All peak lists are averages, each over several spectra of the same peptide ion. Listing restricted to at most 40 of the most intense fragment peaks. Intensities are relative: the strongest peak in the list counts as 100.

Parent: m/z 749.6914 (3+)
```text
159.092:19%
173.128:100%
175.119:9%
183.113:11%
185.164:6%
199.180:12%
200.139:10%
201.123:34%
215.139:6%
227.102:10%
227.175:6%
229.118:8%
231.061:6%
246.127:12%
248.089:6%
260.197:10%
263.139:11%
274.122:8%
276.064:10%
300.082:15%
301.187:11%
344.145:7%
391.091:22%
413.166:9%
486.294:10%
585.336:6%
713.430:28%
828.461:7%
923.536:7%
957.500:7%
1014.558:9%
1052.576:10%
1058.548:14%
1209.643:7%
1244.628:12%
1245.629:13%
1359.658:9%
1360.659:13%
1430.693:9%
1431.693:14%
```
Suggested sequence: SLIDDC(cam)LADWTEDARPEIK [99%]
Bonds covered: 10 of 18
Marked peaks:
```text
159.092:19% "imm. W"
173.128:100% "a2"
175.119:9% "none"
183.113:11% "b2-18"
185.164:6% "none"
199.180:12% "int. LI-28"
200.139:10% "none"
201.123:34% "b2"
215.139:6% "none"
227.102:10% "int. PE"
227.175:6% "int. LI"
229.118:8% "int. ID"
231.061:6% "int. DD"
246.127:12% "int. C(cam)L-28"
248.089:6% "none"
260.197:10% "y2"
263.139:11% "none"
274.122:8% "int. C(cam)L"
276.064:10% "int. DC(cam)"
300.082:15% "none"
301.187:11% "none"
344.145:7% "int. IDD"
391.091:22% "int. DDC(cam)"
413.166:9% "none"
486.294:10% "y4"
585.336:6% "none"
713.430:28% "y6"
828.461:7% "y7"
923.536:7% "none"
957.500:7% "y8"
1014.558:9% "none"
1052.576:10% "none"
1058.548:14% "y9"
1209.643:7% "none"
1244.628:12% "y10"
1245.629:13% "y10 iso1"
1359.658:9% "y11"
1360.659:13% "y11 iso1"
1430.693:9% "y12"
1431.693:14% "y12 iso1"
```

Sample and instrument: In terms of species, the sample is from Escherichia coli. How were the ions fragmented? By HCD.